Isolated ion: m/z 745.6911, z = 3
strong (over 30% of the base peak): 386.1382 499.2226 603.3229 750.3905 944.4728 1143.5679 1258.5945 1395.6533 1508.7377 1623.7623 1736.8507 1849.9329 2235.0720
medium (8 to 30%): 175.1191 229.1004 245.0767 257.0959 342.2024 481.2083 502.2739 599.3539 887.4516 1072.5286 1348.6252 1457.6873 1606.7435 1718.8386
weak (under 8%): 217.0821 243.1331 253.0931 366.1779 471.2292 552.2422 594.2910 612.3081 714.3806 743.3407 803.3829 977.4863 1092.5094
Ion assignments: y1 at 175.1191, a2 at 229.1004, internal LE at 243.1331, internal HD at 253.0931, b2 at 257.0959, internal LLD at 342.2024, internal DLH at 366.1779, b3 at 386.1382, a4 at 471.2292, b4-H2O at 481.2083, b4 at 499.2226, y5 at 502.2739, b5-H2O at 594.2910, y6 at 603.3229, b5 at 612.3081, b13^2 at 743.3407, y7 at 750.3905, y15-H2O^2 at 803.3829, y8 at 887.4516, y9 at 944.4728, b8 at 977.4863, y10 at 1072.5286, b9 at 1092.5094, y11 at 1143.5679, y12 at 1258.5945, b12 at 1348.6252, y13 at 1395.6533, y14 at 1508.7377, y15-NH3 at 1606.7435, y15 at 1623.7623, y16-H2O at 1718.8386, y16 at 1736.8507, y17 at 1849.9329, precursor at 2235.0720
Assignment: C[+39.9949]LELLDLHDAQGHFTGAQAR
Conf.: 75%

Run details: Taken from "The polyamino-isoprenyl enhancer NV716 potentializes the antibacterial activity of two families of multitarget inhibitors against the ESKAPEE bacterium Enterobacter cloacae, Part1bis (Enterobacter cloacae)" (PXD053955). The sample was prepared from Enterobacter cloacae. Experimental condition: strain: ATCC 23355; material: cell lysate; extract: streptavidin enrichment of click-labelled proteins. Cleaved with trypsin. MS instrument: Q Exactive Plus. Fragments with a clear isotope pattern were recalculated as singly charged ions.